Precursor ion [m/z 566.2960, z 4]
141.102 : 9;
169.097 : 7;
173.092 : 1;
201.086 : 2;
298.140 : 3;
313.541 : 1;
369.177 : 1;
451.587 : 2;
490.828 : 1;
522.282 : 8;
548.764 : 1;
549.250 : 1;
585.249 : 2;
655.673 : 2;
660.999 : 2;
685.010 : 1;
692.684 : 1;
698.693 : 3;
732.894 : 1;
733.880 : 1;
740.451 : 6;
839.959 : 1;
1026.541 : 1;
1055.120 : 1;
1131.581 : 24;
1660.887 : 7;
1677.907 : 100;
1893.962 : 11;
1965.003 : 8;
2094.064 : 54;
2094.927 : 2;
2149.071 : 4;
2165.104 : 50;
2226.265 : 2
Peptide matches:
1. PAEATDPVEQRAQEAPRRQL, 0.90
Molecular formula: C94H156N32O33
Error: +1.6 ppm
Matched intensity: 91%
Bonds covered: 7 of 19
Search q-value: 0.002
Protein: Cholecystokinin (Cck, P09240)
Position in protein: 25-44
Precursor neutral mass: 2261.155 Da
Assigned peaks: 1677.907 -> y14 | 2094.064 -> y18 | 2165.104 -> y19 | 1131.581 -> precursor++ | 1893.962 -> y16 | 141.102 -> a2 | 1965.003 -> y17 | 1660.887 -> y14-NH3 | 169.097 -> b2 | 740.451 -> y6 | 298.140 -> b3 | 698.693 -> y18+++ | 655.673 -> y17+++ | 585.249 -> b6 | 201.086 -> AE internal | 451.587 -> y11+++ | 732.894 -> y12-NH3++ | 173.092 -> AT internal | 369.177 -> b4

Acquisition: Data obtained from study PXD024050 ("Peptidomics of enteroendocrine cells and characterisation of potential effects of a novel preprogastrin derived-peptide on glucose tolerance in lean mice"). Source organism: Mus musculus. FACS-sorted cells or tissue homogenised in 6 M guanidine HCl, 80% acetonitrile precipitation, HLB µElution SPE, reduction and alkylation; nano-flow LC-MS/MS on Q Exactive Plus, data-dependent acquisition, PEAKS identification. These peptides were analyzed without prior protease digestion.